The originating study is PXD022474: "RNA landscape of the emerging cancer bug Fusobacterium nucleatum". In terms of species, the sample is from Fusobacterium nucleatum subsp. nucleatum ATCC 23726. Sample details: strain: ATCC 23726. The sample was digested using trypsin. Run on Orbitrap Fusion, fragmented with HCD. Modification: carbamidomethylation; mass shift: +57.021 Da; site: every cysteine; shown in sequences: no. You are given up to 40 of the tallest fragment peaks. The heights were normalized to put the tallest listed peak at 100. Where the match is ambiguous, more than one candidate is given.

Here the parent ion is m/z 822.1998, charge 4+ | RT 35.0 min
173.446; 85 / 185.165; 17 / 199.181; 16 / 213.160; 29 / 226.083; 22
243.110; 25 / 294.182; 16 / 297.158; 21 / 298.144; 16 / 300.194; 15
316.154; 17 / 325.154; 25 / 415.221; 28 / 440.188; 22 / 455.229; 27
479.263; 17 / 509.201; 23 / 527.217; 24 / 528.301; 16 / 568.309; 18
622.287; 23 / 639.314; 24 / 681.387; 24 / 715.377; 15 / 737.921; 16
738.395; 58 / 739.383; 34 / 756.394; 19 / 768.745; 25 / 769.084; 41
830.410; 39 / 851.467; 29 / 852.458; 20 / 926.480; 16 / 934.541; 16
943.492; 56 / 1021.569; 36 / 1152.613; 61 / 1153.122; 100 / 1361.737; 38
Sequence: QNVDSLVIIPNDKLFDLPDKSITLQNAFK
P(correct): 0.90
Error: +1.4 ppm
Matched intensity: 60%
Backbone bonds with an ion: 9 of 28
Measured neutral mass: 3284.770 Da
Matched peaks: {"b2-NH3": 226.083, "b2": 243.110, "y2": 294.182, "int(SLV)": 300.194, "int(DSL)": 316.154, "b3-NH3": 325.154, "int(VDSL)": 415.221, "int(PNDK)": 455.229, "y4": 479.263, "b5-NH3": 527.217, "int(PNDKL)": 568.309, "b6-H2O": 639.314, "y12²⁺": 681.387, "int(PNDKLF)": 715.377, "y13²⁺": 737.921, "b7": 756.394, "y20³⁺": 768.745, "y20³⁺ iso1": 769.084, "b8-H2O": 851.467, "b8-NH3": 852.458, "y8": 934.541, "y9": 1021.569, "y20²⁺": 1152.613, "y20²⁺ iso1": 1153.122, "y12": 1361.737}